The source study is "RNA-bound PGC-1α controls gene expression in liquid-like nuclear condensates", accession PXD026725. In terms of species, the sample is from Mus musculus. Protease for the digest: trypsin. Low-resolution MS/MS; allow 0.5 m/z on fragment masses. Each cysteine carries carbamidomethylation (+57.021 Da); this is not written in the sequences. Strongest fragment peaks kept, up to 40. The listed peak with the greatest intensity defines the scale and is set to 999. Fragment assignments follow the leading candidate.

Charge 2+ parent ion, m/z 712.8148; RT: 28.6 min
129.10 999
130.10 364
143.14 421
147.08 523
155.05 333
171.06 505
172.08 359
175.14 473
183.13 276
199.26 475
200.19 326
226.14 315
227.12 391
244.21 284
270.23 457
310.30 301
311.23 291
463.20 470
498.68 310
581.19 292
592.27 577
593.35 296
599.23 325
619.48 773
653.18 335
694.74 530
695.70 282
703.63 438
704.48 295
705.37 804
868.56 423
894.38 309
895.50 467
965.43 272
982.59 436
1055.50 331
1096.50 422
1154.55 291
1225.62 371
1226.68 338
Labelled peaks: 175.14 = y1 +R; 463.20 = y3 +CQ; 592.27 = y4 +E; 705.37 = y5 +L; 868.56 = y6 +Y; 982.59 = y7 +N; 1096.50 = y8 +N; 1225.62 = y9 +E; 965.43 = y7-NH3; 183.13 = b2-NH3; 703.63 = prec-H2O^2; 593.35 = y4 13C; 1226.68 = y9 13C
Ranking:
  QAENNYLECQR (0.99)
PTMs: only the fixed ones | Precursor error: +0.0 ppm | Backbone bonds with an ion: 8 of 10 | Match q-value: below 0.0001